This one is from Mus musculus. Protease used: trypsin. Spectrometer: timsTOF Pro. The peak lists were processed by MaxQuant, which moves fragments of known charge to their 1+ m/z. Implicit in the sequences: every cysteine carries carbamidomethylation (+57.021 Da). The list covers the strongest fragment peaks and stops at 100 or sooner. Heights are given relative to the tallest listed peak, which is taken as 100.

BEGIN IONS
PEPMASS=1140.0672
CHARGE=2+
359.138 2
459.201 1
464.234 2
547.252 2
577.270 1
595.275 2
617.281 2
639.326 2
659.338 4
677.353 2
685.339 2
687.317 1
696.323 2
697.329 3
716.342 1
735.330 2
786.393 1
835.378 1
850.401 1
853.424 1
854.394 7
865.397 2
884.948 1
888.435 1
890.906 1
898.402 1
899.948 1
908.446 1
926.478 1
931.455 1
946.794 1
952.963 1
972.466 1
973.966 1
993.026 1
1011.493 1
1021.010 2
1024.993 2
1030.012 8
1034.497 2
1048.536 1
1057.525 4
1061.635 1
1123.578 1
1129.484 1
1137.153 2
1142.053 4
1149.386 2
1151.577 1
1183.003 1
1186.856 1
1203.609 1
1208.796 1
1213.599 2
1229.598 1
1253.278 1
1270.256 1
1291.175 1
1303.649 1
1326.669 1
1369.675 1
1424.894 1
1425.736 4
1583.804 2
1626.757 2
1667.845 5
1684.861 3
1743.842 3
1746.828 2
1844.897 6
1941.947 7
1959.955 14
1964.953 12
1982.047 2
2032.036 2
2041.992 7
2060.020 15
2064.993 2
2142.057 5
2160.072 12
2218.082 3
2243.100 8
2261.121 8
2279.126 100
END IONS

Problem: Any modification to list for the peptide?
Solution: No modification to report.

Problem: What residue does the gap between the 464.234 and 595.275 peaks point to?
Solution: Gap of 131.041 observed, consistent with residue mass 131.040 for methionine (M).

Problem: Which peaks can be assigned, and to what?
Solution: 464.234 [y5], 595.275 [y6 +M], 696.323 [y7 +T], 854.394 [y9 +SA], 1203.609 [y12 +HLV], 659.338 [y13^2 +N], 2064.993 [y20], 677.353 [b6], 1213.599 [b11], 1326.669 [b12 +L], 1425.736 [b13 +V], 1583.804 [b15 +SA], 1684.861 [b16 +T], 908.446 [b17^2 +M], 1959.955 [b19 +SG], 1030.012 [b20^2 +V], 2160.072 [b21 +T], 577.270 [y6-H2O], 1048.536 [y11-H2O], 973.966 [y19-NH3^2], 1667.845 [b16-NH3], 899.948 [b17-NH3^2], 1941.947 [b19-H2O], 2041.992 [b20-NH3], 1021.010 [b20-H2O^2], 2142.057 [b21-H2O], 2279.126 [precursor]

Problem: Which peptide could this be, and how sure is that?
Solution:
1. LTTPTYGDLNHLVSATMSGVTT: 99%

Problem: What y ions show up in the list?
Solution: y5, y6, y7, y9, y12, y13 and y20.

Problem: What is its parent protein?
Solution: Tubulin beta-4A chain (Tubb4a, Q9D6F9), residues 217 to 238; the same sequence is also encoded elsewhere (other genes: 5).